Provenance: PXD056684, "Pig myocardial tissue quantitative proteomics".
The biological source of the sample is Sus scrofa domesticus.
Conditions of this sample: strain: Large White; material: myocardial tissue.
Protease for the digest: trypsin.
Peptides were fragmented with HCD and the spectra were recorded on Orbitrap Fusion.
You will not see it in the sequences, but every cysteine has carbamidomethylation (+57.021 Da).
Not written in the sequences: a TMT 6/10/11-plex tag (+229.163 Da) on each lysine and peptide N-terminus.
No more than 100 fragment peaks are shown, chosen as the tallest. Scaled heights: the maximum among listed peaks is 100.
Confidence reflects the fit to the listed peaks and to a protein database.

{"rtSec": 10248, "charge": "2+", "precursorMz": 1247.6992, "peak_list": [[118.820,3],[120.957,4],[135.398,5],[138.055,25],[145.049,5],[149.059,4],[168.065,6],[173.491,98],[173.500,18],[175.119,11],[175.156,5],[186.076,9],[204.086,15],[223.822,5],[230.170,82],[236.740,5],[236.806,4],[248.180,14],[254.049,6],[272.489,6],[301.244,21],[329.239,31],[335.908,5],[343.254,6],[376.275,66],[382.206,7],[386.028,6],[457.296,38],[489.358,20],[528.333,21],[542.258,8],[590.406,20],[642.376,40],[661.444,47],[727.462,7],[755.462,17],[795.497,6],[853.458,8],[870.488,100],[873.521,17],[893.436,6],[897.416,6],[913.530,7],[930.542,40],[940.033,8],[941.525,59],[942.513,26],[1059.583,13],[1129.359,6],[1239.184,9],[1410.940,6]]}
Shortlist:
#1 VQANLDAPGINLEGPDATIK (0.99)
PTMs: only the fixed ones | Formula: C104[13C]8H186N26[15N]2O35 | Theoretical neutral mass: 2493.3844 Da | Precursor mass error: -0.2 ppm | Matched intensity: 67% | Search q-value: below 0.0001 | Measured neutral mass: 2493.384 Da
Assignments:
| m/z | ion |
|---|---|
| 376.275 | y1 |
| 489.358 | y2 |
| 590.406 | y3 |
| 661.444 | y4 |
| 873.521 | y6 |
| 930.542 | y7 |
| 1059.583 | y8 |
| 329.239 | b1 |
| 457.296 | b2 |
| 528.333 | b3 |
| 642.376 | b4 |
| 755.462 | b5 |
| 870.488 | b6 |
| 941.525 | b7 |
| 853.458 | b6-NH3 |
| 301.244 | a1 |
| 727.462 | a5 |
| 913.530 | a7 |
| 1239.184 | precursor-NH3^2 |
| 382.206 | int PGIN |
| 230.170 | tag ion |